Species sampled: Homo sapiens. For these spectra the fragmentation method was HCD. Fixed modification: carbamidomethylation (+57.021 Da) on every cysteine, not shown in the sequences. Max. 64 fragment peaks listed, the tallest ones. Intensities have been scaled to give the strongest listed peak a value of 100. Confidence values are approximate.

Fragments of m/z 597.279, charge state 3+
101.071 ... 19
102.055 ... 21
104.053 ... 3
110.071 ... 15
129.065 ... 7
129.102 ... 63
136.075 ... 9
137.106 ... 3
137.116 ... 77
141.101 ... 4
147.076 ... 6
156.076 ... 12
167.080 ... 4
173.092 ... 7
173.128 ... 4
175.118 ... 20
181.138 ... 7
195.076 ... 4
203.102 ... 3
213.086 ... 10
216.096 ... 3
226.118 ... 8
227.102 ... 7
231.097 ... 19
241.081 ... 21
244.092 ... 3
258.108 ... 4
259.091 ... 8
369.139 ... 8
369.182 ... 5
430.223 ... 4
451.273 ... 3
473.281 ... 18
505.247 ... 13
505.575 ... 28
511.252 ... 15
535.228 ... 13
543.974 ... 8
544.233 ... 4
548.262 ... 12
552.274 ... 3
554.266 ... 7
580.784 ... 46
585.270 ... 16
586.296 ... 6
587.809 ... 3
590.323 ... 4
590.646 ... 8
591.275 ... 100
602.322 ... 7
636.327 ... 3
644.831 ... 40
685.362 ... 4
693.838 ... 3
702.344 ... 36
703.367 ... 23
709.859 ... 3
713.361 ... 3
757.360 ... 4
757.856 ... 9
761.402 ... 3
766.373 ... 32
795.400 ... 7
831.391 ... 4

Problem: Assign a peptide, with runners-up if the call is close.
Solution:
* EEQDKGREDTEGQIR: confident

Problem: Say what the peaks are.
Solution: y1 (175.12), y4 (473.28), y5 (602.32), y6 (703.37), y9(2+) (552.27), y10(2+) (580.78), y11(2+) (644.83), y12(2+) (702.34), y13(2+) (766.37), y13(3+) (511.25), y14(3+) (554.27), b2 (259.09), b9(2+) (544.23), y6-18 (685.36), y13-17(2+) (757.86), b2-18 (241.08), b3-18 (369.14), b9-18(2+) (535.23), a1 (102.06), a2 (231.10), precursor-18(3+) (591.28), int. QD-28 (216.10), int. QD (244.09), int. EQ (258.11), Imm-Q (101.07)